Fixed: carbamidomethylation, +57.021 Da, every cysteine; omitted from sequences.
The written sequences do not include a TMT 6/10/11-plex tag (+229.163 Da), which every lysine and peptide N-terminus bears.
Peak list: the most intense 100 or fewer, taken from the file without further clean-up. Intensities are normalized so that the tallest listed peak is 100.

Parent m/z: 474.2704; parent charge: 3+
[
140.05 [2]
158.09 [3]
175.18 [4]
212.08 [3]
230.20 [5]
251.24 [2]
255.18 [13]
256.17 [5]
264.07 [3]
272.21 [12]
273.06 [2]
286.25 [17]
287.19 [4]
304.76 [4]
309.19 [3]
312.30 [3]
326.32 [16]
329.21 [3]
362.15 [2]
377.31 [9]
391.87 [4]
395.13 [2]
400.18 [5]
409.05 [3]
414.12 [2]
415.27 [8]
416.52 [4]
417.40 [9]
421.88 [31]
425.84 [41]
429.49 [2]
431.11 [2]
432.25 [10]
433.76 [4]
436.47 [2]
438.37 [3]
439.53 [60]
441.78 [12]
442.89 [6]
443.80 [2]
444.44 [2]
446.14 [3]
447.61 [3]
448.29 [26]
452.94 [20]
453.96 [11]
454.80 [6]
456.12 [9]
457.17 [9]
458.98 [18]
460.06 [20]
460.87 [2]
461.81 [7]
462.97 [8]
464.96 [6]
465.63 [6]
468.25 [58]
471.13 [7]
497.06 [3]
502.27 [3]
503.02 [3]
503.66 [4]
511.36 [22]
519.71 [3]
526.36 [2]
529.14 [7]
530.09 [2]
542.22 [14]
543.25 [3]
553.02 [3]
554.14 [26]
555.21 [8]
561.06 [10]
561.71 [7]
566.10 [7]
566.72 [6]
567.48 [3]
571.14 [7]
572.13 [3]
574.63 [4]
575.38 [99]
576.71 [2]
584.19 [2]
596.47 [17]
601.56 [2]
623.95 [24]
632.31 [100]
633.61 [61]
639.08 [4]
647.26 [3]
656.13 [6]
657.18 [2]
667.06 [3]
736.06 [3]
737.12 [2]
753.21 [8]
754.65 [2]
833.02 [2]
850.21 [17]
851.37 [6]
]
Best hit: GQRPPNAAQPR, 99%
Theoretical neutral mass: 1419.7898 Da; Precursor error: -0.3 ppm; Backbone bonds with an ion: 8 of 10; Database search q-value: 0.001; From protein: S-adenosylmethionine sensor upstream of mTORC1 (Samtor, Q8BXK4); Residues: 13-23; Species: Mus musculus; Measured neutral mass: 1419.789 Da
Ions assigned: y1 at 175.18, y2 at 272.21, y3 at 400.18, y4 at 471.13, y5 at 542.22, y7 at 753.21, y7(2+) at 377.31, y8 at 850.21, y8(2+) at 425.84, b2 at 415.27, b3 at 571.14, b3(2+) at 286.25, b8(2+) at 511.36, b9(2+) at 575.38, b10(2+) at 623.95, y2-NH3 at 255.18, parent-H2O(3+) at 468.25, b3 M+1 at 572.13, y8 M+1 at 851.37

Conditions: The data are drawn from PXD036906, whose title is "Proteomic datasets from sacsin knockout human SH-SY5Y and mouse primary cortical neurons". Sample species: Mus musculus. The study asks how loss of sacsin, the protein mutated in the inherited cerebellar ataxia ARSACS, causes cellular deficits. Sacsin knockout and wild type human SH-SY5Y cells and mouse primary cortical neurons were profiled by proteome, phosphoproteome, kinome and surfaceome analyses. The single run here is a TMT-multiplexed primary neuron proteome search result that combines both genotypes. Proteolysis: trypsin. Fragmentation by CID. Expect fragment mass errors of up to 0.5 m/z.